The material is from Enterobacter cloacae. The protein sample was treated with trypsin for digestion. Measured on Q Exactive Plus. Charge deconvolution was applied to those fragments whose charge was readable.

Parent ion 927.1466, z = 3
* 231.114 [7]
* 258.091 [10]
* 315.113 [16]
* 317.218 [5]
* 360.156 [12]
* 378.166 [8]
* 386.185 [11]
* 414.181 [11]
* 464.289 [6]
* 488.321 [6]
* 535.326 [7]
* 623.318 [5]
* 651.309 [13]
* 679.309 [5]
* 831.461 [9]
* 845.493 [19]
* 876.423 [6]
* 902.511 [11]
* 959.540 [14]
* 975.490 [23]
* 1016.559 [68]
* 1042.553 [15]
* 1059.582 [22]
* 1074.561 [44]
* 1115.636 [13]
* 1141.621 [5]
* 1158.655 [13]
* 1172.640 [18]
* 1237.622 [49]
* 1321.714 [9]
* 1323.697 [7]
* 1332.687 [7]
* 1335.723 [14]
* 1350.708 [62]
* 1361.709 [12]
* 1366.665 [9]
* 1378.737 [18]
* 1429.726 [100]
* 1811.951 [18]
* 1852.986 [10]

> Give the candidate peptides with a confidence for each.
VVDAEHPLNVYLPC(+57.02)GVGGGPGGVAFGLK
Assignment confidence: very high
Competing matches: none found

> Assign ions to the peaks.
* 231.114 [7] [none]
* 258.091 [10] [internal PC(+57.02)]
* 315.113 [16] [internal PC(+57.02)G]
* 317.218 [5] [y_3]
* 360.156 [12] [none]
* 378.166 [8] [none]
* 386.185 [11] [none]
* 414.181 [11] [internal PC(+57.02)GV]
* 464.289 [6] [y_4]
* 488.321 [6] [none]
* 535.326 [7] [y_5]
* 623.318 [5] [a_6]
* 651.309 [13] [b_6]
* 679.309 [5] [none]
* 831.461 [9] [none]
* 845.493 [19] [y_9]
* 876.423 [6] [none]
* 902.511 [11] [y_10]
* 959.540 [14] [y_11]
* 975.490 [23] [b_9]
* 1016.559 [68] [y_12]
* 1042.553 [15] [none]
* 1059.582 [22] [none]
* 1074.561 [44] [b_10]
* 1115.636 [13] [y_13]
* 1141.621 [5] [none]
* 1158.655 [13] [none]
* 1172.640 [18] [y_14]
* 1237.622 [49] [b_11]
* 1321.714 [9] [none]
* 1323.697 [7] [none]
* 1332.687 [7] [y_15]
* 1335.723 [14] [none]
* 1350.708 [62] [b_12]
* 1361.709 [12] [none]
* 1366.665 [9] [none]
* 1378.737 [18] [none]
* 1429.726 [100] [y_16]
* 1811.951 [18] [none]
* 1852.986 [10] [none]

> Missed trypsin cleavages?
It has none.